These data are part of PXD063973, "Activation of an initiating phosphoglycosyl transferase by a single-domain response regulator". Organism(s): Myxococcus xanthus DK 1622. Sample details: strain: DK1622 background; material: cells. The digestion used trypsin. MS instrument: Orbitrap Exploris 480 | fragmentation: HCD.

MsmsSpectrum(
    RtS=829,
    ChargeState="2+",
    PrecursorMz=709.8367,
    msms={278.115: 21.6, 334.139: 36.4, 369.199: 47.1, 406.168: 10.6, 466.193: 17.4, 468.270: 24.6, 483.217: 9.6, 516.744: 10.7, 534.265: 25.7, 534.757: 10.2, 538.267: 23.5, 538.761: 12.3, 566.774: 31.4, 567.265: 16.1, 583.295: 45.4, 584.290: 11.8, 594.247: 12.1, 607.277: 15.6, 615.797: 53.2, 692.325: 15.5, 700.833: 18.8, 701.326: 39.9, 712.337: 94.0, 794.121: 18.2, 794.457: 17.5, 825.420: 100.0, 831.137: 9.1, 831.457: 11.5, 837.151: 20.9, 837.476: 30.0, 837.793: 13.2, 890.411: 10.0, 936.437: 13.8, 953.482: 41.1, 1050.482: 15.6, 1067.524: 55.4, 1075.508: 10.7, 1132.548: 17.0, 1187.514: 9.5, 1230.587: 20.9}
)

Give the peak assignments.
y3 +HGR = 369.199, y4 +V = 468.270, y5 +D = 583.295, y6 +E = 712.337, y7 +L = 825.420, y8 +Q = 953.482, y9 +N = 1067.524, y9^2 = 534.265, y10 +Y = 1230.587, y10^2 = 615.797, b4 = 466.193, b5 +Q = 594.247, b9 = 1050.482, b3-18 = 334.139, precursor-18^2 = 700.833, precursor-17^2 = 701.326, int YN = 278.115

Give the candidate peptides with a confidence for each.
STYNQLEDVHGR
Confidence: high

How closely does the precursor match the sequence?
The m/z should be 709.8366 in theory, so the error is +0.2 ppm.

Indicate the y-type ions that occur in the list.
y3, y4, y5, y6, y7, y8, y9 and y10.

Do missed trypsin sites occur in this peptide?
None were missed.

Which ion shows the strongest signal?
The annotation at m/z 825.420 is y7, which stands for the last 7 residues (LEDVHGR), charge 1+.